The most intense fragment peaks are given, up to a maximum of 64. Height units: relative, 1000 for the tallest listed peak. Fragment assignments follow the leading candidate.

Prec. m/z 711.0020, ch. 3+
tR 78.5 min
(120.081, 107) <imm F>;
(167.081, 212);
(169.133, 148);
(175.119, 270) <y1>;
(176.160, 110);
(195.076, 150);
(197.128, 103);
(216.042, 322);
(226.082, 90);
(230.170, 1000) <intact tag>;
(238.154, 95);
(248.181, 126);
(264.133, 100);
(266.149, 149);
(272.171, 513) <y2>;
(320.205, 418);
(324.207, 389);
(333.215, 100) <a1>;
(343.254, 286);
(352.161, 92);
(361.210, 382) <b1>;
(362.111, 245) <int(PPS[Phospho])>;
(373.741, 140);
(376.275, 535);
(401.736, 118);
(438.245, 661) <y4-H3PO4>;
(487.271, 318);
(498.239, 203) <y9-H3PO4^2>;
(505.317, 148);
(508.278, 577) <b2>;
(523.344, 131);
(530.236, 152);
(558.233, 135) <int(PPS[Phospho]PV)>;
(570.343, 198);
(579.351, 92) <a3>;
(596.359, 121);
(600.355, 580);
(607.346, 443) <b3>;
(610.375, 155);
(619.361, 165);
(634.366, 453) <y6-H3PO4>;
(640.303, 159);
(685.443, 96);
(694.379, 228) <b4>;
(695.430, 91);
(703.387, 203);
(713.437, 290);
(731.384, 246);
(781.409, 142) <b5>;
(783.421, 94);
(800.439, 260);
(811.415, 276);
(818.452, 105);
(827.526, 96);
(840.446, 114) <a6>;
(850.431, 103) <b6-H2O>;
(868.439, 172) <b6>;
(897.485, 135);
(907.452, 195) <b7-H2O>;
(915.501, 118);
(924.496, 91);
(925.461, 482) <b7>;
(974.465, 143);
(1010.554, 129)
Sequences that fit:
#1 [TMT6plex]-MFVSSSGLPPS[Phospho]PVPS[Phospho]PR: 0.98
Modifications: a TMT 6/10/11-plex tag on the N-terminus, phosphorylation on S11 and phosphorylation on S15
Theoretical neutral mass: 2129.9825 Da
Precursor error: +0.8 ppm
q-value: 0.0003
Source protein: PABIR family member 2 (PABIR2, Q7Z309)
Location: 127-143
Species: Homo sapiens
Residues the ladder does not order: L8-S15

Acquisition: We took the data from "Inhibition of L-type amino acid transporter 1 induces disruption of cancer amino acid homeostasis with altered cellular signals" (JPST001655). Taxonomy: Homo sapiens. Recorded for this sample: material: biliary tract cancer cells; strain: KKU-213; time: 30 min; extract: Fe(III)-IMAC phosphopeptide enrichment. The proteins underwent trypsin digestion. Instrument used: Q Exactive.